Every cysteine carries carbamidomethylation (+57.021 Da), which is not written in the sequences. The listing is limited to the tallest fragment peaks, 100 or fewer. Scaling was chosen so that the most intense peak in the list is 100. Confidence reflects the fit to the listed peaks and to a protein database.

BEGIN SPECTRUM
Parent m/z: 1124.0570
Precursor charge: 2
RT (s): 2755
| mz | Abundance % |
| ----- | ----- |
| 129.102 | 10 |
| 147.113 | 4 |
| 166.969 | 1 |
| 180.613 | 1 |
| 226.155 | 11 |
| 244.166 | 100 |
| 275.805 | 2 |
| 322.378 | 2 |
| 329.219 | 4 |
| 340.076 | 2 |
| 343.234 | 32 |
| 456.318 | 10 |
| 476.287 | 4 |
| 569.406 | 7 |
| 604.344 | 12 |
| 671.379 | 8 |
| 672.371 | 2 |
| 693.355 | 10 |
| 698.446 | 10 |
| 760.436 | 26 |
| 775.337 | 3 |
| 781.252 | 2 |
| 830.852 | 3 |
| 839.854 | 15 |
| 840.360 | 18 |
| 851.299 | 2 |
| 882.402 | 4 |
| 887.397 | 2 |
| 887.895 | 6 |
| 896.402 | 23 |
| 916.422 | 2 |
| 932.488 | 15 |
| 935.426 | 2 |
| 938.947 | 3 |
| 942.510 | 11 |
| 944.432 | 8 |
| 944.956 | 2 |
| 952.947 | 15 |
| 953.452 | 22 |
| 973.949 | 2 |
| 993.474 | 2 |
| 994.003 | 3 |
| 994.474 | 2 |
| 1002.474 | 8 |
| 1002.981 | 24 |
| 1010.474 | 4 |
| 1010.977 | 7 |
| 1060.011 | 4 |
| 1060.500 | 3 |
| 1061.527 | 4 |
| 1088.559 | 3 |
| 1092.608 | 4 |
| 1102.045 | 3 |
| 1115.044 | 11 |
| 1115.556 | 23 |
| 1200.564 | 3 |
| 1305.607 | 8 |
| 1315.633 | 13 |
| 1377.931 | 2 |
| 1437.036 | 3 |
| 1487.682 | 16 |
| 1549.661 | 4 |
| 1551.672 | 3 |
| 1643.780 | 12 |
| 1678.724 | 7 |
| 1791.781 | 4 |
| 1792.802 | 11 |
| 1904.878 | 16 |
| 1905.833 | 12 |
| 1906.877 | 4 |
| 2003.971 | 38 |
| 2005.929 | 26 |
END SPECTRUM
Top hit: KVTFQGVGDEEDEDEIIVPK [0.99]
Mods: none
Calculated mass: 2246.0954 Da
Precursor mass error: +1.8 ppm
Matched intensity: 78%
Source protein: CD2 antigen cytoplasmic tail-binding protein 2 (CD2BP2, O95400)
Position in protein: 5-24
Taxon: Homo sapiens
Peak identities: 244.166 (y2); 2003.971 (b18); 343.234 (y3); 760.436 (b7); 896.402 (b16++); 1115.556 (p-NH3++); 953.452 (b17++ M+1); 840.360 (b15++ M+1); 1487.682 (y13); 1904.878 (b17); 952.947 (b17++); 839.854 (b15++); 932.488 (b9); 1315.633 (y11); 1643.780 (y15); 604.344 (b5); 942.510 (y8); 1115.044 (p-H2O++); 226.155 (y2-H2O); 456.318 (y4); 129.102 (y1-H2O); 698.446 (y6); 1002.474 (b18++); 944.432 (b17-NH3++); 1305.607 (b12); 1678.724 (b15); 1010.977 (y18++ M+1); 569.406 (y5); 887.895 (b16-NH3++); 1061.527 (b10); 1549.661 (b14); 147.113 (y1); 476.287 (b4); 1060.011 (y19++); 1010.474 (y18++); 329.219 (b3); 1791.781 (b16); 830.852 (b15-H2O++); 775.337 (b14++); 887.397 (b16-H2O++); 993.474 (b18-H2O++)

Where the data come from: Derived from Homo sapiens. Protease for the digest: trypsin. Fragmentation was carried out by HCD.